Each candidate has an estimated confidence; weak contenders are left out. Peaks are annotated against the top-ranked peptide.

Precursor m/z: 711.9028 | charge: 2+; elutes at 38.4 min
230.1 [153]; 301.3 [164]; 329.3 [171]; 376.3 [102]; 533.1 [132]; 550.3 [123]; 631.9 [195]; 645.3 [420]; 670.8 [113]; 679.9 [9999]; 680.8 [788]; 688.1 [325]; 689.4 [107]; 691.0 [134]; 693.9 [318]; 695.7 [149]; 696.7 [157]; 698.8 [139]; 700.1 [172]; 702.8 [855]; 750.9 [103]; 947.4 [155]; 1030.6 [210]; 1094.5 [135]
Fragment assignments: y4 550.3, p-H2O++ 702.8
Putative peptide: [TMT6plex]-VM[Oxidation]GPGVSYLVR
ID confidence: 0.90
Chemical formula: C61[13C]4H108N15[15N]O17S
Calculated mass: 1421.7904 Da
Precursor mass error: +0.5 ppm
Bonds covered: 1 of 10
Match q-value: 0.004
Protein match: SHC-transforming protein 1 (Shc1, P98083)
Residues: 155-165
Taxon: Mus musculus
Observed mass: 1421.791 Da

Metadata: Sampled organism(s): Mus musculus. The sample: material: liver; strain: Collaborative Cross inbred strains (mixed); mixed: 10 Collaborative Cross mice of both sexes plus pooled reference channel. Peptides were generated by digestion with trypsin. Instrument = Orbitrap Fusion Lumos; fragmentation = CID. Low-resolution MS/MS; allow 0.5 m/z on fragment masses.